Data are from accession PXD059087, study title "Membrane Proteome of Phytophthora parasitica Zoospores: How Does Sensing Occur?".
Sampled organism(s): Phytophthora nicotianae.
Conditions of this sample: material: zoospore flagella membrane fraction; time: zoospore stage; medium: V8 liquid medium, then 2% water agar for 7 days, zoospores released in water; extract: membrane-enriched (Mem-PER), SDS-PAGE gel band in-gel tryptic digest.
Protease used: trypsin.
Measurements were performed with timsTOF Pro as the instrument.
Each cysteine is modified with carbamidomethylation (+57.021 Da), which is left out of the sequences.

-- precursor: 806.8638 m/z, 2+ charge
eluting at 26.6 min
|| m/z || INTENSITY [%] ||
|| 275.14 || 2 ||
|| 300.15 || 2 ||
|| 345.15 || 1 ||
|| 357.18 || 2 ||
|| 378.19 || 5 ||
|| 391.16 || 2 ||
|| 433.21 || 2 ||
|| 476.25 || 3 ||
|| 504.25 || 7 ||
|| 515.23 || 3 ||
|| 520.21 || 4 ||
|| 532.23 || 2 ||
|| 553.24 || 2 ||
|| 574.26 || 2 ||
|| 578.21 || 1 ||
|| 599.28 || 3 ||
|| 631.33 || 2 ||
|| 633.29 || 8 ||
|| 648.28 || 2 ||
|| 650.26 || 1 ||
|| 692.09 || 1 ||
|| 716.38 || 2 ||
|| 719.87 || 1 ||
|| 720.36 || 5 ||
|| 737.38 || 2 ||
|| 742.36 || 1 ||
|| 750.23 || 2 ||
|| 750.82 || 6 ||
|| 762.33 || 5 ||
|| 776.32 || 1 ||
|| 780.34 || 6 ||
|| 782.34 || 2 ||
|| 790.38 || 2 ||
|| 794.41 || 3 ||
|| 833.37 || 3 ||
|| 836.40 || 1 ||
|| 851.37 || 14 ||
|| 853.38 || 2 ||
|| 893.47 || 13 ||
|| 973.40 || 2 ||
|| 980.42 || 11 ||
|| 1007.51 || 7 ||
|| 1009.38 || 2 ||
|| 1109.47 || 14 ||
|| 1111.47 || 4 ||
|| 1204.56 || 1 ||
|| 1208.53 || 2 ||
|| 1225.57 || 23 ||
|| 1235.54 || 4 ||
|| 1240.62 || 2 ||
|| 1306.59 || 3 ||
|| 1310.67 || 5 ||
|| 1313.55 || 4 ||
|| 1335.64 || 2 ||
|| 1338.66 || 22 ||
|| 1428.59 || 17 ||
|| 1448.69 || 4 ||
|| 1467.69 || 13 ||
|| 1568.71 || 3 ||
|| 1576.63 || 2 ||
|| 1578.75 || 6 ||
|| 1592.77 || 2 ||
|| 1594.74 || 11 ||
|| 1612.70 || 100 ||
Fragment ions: [(378.19, "y3"), (780.34, "y6"), (851.37, "y7"), (980.42, "y8"), (1109.47, "y9"), (1313.55, "y11"), (1428.59, "y12"), (300.15, "b3"), (357.18, "b4"), (504.25, "b5"), (633.29, "b6"), (762.33, "b7"), (833.37, "b8"), (1235.54, "b11"), (648.28, "y11-18^2"), (1612.70, "prec"), (391.16, "int. ADGF")]
Rank 1: IADGFEEACEIACK, fairly confident
Mods: only the fixed ones | Molecular formula: C67H105N17O25S2 | Error: +13.7 ppm | Matched intensity: 52% | Cleavages seen: 8 of 13 | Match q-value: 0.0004 | Measured neutral mass: 1611.713 Da | Residues the ladder does not order: I1-A2, C9-I11, A12-K14